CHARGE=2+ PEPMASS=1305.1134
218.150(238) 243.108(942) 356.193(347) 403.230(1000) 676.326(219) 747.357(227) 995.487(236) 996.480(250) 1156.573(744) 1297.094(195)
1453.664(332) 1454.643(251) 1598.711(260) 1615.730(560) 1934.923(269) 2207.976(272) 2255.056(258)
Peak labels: 403.230 [y4]; 243.108 [b2]; 1156.573 [b10]; 356.193 [b3]; 1453.664 [y16]; 218.150 [y2]; 995.487 [y10]; 747.357 [y8]; 676.326 [y7]
Rank 1: QNIPVFERGDGAASGDTFASADNAAK
Reliability: fairly high, 90%
Modifications: none
Theoretical neutral mass: 2608.2154 Da
Share of listed intensity explained: 65%
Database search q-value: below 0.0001
Precursor neutral mass: 2608.212 Da
Residues the ladder does not order: Q1-N2, P4-D10, G11-D16, T17-F18, S20-D22, N23-A24, A25-K26

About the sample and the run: Source organism: Microbacterium sp. Conditions of this sample: strain: HG3. Digestion of the proteins employed trypsin. The measurements were made on Q Exactive HF.